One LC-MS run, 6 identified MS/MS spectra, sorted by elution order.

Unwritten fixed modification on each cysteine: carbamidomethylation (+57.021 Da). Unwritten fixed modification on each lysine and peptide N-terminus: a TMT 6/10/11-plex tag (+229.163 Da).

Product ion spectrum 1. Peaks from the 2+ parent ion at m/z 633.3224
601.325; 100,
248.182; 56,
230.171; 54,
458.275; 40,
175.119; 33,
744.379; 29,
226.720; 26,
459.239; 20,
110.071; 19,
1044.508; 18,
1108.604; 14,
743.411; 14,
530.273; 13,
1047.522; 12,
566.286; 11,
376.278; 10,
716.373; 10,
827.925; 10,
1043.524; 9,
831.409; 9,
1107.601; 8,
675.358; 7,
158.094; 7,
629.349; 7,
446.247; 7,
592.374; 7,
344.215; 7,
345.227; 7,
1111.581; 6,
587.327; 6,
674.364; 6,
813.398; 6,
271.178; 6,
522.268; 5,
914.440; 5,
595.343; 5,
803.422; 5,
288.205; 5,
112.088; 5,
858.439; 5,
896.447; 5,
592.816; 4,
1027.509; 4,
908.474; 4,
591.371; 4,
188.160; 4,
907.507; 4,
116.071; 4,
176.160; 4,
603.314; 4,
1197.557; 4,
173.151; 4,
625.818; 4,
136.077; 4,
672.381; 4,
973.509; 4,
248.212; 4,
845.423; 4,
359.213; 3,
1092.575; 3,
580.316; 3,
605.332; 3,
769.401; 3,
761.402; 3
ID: NDAVDSM[+15.9949]LR
Probability correct: 0.90
Error: +1.4 ppm
Bonds covered: 8 of 8
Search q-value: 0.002
Observed mass: 1264.630 Da
Fragment assignments: 112.088 imm R-NH3; 158.094 y1-NH3+; 175.119 y1+; 230.171 intact tag; 271.178 y2-NH3+; 288.205 y2+; 344.215 b1+; 458.275 y4-CH4SO+; 459.239 b2+; 522.268 y4+; 530.273 b3+; 601.325 parent-CH4SO++; 629.349 b4+; 716.373 a5+; 743.411 y7-CH4SO+; 744.379 b5+; 803.422 a6+; 813.398 b6-H2O+; 831.409 b6+; 858.439 y8-CH4SO+; 914.440 b7-CH4SO+

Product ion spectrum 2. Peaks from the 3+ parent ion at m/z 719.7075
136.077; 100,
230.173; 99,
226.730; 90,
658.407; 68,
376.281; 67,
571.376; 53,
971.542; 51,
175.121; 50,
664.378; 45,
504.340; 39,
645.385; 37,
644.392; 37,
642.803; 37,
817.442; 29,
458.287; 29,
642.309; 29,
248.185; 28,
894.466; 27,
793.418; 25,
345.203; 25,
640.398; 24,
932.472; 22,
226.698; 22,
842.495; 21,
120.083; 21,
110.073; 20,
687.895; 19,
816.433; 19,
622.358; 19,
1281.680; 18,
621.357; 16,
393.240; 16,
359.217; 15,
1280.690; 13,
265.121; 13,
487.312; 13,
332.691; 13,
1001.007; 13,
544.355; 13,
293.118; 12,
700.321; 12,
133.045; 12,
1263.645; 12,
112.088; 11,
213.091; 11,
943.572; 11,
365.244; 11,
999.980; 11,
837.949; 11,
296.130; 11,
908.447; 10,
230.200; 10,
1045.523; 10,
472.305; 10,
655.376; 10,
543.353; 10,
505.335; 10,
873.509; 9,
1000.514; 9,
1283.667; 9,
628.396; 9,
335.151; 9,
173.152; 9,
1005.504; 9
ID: DLISPSEYETECQK
Probability correct: 0.99
Error: +13.6 ppm
Bonds covered: 11 of 13
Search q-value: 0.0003
Observed mass: 2156.101 Da
Fragment assignments: 133.045 imm C(cam); 136.077 imm Y; 230.173 intact tag; 265.121 EY-CO internal; 293.118 EY internal; 332.691 y3++; 345.203 b1+; 376.281 y1+; 458.287 b2+; 487.312 y2-NH3+; 504.340 y2+; 505.335 y2+ M+1; 571.376 b3+; 640.398 b4-H2O+; 658.407 b4+; 664.378 y3+; 793.418 y4+; 842.495 b6+; 894.466 y5+; 971.542 b7+; 1005.504 y6-H2O+; 1263.645 b9+

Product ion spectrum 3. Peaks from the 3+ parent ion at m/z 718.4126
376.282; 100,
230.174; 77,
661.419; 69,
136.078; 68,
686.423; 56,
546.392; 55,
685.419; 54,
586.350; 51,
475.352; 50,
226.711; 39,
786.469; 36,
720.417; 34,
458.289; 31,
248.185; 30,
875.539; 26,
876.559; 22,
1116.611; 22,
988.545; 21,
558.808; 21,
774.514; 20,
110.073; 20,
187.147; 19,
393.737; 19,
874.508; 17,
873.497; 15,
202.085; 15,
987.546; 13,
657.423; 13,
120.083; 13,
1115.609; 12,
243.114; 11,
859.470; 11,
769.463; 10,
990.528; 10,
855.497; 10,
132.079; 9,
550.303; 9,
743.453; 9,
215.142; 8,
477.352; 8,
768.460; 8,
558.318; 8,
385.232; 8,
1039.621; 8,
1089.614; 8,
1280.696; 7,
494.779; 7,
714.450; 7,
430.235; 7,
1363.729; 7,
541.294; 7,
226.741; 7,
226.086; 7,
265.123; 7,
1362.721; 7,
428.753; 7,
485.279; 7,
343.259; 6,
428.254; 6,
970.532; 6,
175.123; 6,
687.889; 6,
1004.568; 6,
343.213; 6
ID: LDQVTSNQYTIDAVK
Probability correct: 0.99
Error: +17.6 ppm
Bonds covered: 12 of 14
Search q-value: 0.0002
Observed mass: 2152.216 Da
Fragment assignments: 136.078 imm Y; 187.147 TI-CO internal; 202.085 SN internal; 215.142 TI internal; 230.174 intact tag; 243.114 NQ internal; 265.123 YT internal; 343.259 b1+; 376.282 y1+; 458.289 b2+; 475.352 y2+; 546.392 y3+; 586.350 b3+; 657.423 a4+; 661.419 y4+; 685.419 b4+; 768.460 b5-H2O+; 786.469 b5+; 855.497 b6-H2O+; 873.497 b6+; 987.546 b7+; 1115.609 b8+

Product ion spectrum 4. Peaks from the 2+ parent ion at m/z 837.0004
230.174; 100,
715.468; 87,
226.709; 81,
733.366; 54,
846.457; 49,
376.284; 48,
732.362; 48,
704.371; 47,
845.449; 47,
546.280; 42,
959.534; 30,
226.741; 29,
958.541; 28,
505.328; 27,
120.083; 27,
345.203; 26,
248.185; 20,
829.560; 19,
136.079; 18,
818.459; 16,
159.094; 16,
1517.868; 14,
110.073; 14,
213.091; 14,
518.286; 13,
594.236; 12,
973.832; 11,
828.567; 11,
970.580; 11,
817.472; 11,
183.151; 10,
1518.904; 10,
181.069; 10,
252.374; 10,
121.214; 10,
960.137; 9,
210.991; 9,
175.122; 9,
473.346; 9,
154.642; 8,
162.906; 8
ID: DSNWILPIEK
Probability correct: 0.99
Error: +15.6 ppm
Bonds covered: 7 of 9
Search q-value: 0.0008
Observed mass: 1671.986 Da
Fragment assignments: 159.094 imm W; 230.174 intact tag; 345.203 b1+; 376.284 y1+; 505.328 y2+; 518.286 a3+; 546.280 b3+; 704.371 a4+; 715.468 y4+; 732.362 b4+; 828.567 y5+; 845.449 b5+; 846.457 b5+ M+1; 958.541 b6+; 959.534 b6+ M+1

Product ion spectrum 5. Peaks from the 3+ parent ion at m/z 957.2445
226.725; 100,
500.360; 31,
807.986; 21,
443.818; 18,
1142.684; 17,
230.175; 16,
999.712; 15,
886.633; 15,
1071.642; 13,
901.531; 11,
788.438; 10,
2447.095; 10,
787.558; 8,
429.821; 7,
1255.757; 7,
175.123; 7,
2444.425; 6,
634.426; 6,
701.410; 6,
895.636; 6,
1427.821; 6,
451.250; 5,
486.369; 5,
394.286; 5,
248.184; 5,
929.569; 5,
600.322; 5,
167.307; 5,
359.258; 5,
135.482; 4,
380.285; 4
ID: KVTVLPSTSAGDIAGLLSGVEVAAR
Probability correct: 0.90
Error: +14.9 ppm
Bonds covered: 11 of 24
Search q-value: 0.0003
Observed mass: 2868.712 Da
Fragment assignments: 175.123 y1+; 230.175 intact tag; 394.286 b3++; 443.818 b4++; 500.360 b5++; 634.426 b8-NH3++; 701.410 y7+; 787.558 b3+; 788.438 y8+; 807.986 b12++; 886.633 b4+; 901.531 y9+; 999.712 b5+; 1071.642 y11+; 1142.684 y12+; 1255.757 y13+; 1427.821 y15+

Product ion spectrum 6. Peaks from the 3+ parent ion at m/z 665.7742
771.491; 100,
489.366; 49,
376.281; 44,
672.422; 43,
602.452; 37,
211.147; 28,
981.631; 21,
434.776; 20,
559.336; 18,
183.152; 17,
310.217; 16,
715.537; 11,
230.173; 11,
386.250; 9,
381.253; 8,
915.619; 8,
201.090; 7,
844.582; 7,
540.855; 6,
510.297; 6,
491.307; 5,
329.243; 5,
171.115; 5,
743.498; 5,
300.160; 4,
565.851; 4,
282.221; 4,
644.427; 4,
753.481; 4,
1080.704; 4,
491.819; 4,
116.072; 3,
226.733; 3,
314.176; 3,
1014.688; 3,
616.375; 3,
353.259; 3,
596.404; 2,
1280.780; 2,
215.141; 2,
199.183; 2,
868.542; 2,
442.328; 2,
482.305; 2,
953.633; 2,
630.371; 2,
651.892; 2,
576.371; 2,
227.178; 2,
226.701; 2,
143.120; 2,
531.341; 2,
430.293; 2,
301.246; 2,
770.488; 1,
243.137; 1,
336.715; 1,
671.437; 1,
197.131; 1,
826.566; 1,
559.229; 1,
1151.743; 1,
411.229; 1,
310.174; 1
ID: VTELVPLVAEILIK
Probability correct: 0.99
Error: +10.6 ppm
Bonds covered: 13 of 13
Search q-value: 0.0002
Observed mass: 1994.301 Da
Fragment assignments: 143.120 VA-CO internal; 171.115 VA internal; 183.152 PL-CO internal; 197.131 VP internal; 199.183 IL-CO internal; 201.090 AE internal; 211.147 PL internal; 215.141 EL-CO internal; 227.178 IL internal; 230.173 intact tag; 243.137 EL internal; 300.160 VAE internal; 301.246 a1+; 310.217 LVP internal; 314.176 AEI internal; 329.243 b1+; 376.281 y1+; 381.253 PLVA internal; 430.293 b2+; 489.366 y2+; 510.297 PLVAE internal; 531.341 a3+; 559.336 b3+; 602.452 y3+; 644.427 a4+; 672.422 b4+; 715.537 y4+; 743.498 a5+; 753.481 b5-H2O+; 771.491 b5+; 826.566 y5-H2O+; 844.582 y5+; 868.542 b6+; 915.619 y6+; 953.633 a7+; 981.631 b7+; 1014.688 y7+; 1080.704 b8+; 1151.743 b9+; 1280.780 b10+

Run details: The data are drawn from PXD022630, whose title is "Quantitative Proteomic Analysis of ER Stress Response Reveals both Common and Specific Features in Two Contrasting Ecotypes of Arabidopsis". Source organism: Arabidopsis thaliana. Sample conditions: material: whole seedlings. Cleaved with trypsin. Which instrument and fragmentation? Q Exactive and HCD.